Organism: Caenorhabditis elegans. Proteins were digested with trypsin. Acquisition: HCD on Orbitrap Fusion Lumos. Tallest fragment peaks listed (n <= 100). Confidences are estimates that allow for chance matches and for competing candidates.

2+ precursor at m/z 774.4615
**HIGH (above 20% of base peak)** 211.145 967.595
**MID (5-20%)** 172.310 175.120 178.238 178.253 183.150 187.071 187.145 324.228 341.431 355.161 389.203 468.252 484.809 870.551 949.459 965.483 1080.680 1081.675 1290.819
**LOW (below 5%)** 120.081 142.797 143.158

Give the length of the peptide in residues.
15 amino acid residues.

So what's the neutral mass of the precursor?
Taking the proton mass 1.00728 off the m/z and then multiplying by 2 gives 1546.908 Da.

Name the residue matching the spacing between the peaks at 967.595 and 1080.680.
Difference 113.085, in line with leucine or isoleucine (L/I) (residue mass 113.084).

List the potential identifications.
DAAPILPIIGLIGER - almost certain

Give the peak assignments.
ion	m/z
y1	175.120
int PI-CO	183.150
b2	187.071
int PI	211.145
int PIL	324.228
b4	355.161
b5	468.252
y8	870.551
y9	967.595
y10	1080.680
y10 13C	1081.675
y12	1290.819

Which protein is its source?
CDK5RAP3 protein homolog (cdkr-3, Q9U2Y2), residues 220 to 234.